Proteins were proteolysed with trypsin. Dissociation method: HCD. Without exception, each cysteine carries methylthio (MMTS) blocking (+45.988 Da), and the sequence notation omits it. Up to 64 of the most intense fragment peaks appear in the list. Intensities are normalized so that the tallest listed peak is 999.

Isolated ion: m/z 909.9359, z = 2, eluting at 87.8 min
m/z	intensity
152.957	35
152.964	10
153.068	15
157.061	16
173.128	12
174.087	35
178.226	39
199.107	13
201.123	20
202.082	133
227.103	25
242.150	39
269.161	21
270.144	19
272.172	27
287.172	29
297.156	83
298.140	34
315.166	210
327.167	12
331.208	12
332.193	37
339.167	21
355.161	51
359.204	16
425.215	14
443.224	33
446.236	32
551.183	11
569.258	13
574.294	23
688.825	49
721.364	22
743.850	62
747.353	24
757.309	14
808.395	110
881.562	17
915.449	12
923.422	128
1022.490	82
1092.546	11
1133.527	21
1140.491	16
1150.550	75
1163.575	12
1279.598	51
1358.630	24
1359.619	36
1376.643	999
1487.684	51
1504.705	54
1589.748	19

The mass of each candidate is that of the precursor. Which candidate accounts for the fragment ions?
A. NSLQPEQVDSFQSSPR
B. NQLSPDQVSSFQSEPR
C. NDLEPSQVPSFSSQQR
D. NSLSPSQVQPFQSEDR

NSLQPEQVDSFQSSPR, listed as A. Count the b and y ions that match: 16 for A, 5 for B, 2 for C and 3 for D.

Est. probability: 99%
Assignments: 272.172 -> y2; 359.204 -> y3; 446.236 -> y4; 574.294 -> y5; 721.364 -> y6; 808.395 -> y7; 923.422 -> y8; 1022.490 -> y9; 1150.550 -> y10; 1279.598 -> y11; 1376.643 -> y12; 688.825 -> y12 2+; 1504.705 -> y13; 202.082 -> b2; 315.166 -> b3; 443.224 -> b4; 1133.527 -> y10-NH3; 1358.630 -> y12-H2O; 1359.619 -> y12-NH3; 1487.684 -> y13-NH3; 743.850 -> y13-H2O 2+; 297.156 -> b3-H2O; 298.140 -> b3-NH3; 425.215 -> b4-H2O; 174.087 -> a2; 287.172 -> a3; 173.128 -> internal SL-CO; 199.107 -> internal PE-CO; 201.123 -> internal SL; 227.103 -> internal PE; 242.150 -> internal LQ; 355.161 -> internal QPE; 569.258 -> internal PEQVD